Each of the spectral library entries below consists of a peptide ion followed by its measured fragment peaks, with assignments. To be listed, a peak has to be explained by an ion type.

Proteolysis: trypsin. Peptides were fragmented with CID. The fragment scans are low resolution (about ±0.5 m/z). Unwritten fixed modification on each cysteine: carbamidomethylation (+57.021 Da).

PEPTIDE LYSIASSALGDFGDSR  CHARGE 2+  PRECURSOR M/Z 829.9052
262.08, int 12 [y2]
346.05, int 8 [b3-H2O]
434.14, int 14 [y4]
530.18, int 12 [b5-H2O]
581.11, int 24 [y5]
582.15, int 10 [y5 iso1]
691.82, int 16 [y14(2+)]
696.16, int 33 [y6]
697.21, int 11 [y6 iso1]
753.16, int 100 [y7]
754.22, int 62 [y7 iso1]
793.31, int 13 [b8]
821.02, int 34 [prec-H2O(2+)]
866.29, int 51 [y8]
867.31, int 33 [y8 iso1]
888.36, int 23 [b9-H2O]
889.35, int 14 [b9-H2O iso1]
906.29, int 15 [b9]
907.31, int 11 [b9 iso1]
937.31, int 22 [y9]
938.21, int 13 [y9 iso1]
963.38, int 8 [b10]
1024.31, int 12 [y10]
1078.38, int 7 [b11]
1111.39, int 23 [y11]
1182.41, int 15 [y12]
1207.36, int 7 [b12-H2O]
Confidence in the match: confident

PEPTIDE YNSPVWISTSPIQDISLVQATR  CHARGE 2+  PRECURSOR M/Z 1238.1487
475.15, int 35 [y4]
574.15, int 19 [y5]
687.19, int 18 [y6]
774.27, int 31 [y7]
775.16, int 20 [y7 iso1]
842.26, int 23 [b7-H2O]
843.25, int 42 [b7-NH3]
844.33, int 16 [b7-NH3 iso1]
860.21, int 17 [b7]
1002.33, int 18 [y9]
1003.42, int 12 [y9 iso1]
1099.55, int 36 [y20(2+)]
1117.36, int 12 [b10-H2O]
1118.36, int 26 [b10-NH3]
1119.40, int 21 [b10-NH3 iso1]
1130.34, int 20 [y10]
1135.44, int 32 [b10]
1156.62, int 18 [y21(2+)]
1340.54, int 69 [y12]
1341.65, int 68 [y12 iso1]
1427.63, int 30 [y13]
1615.62, int 89 [y15]
1616.62, int 100 [y15 iso1]
1728.69, int 30 [y16]
1729.70, int 35 [y16 iso1]
1914.77, int 12 [y17]
1915.78, int 15 [y17 iso1]
Confidence in the match: confident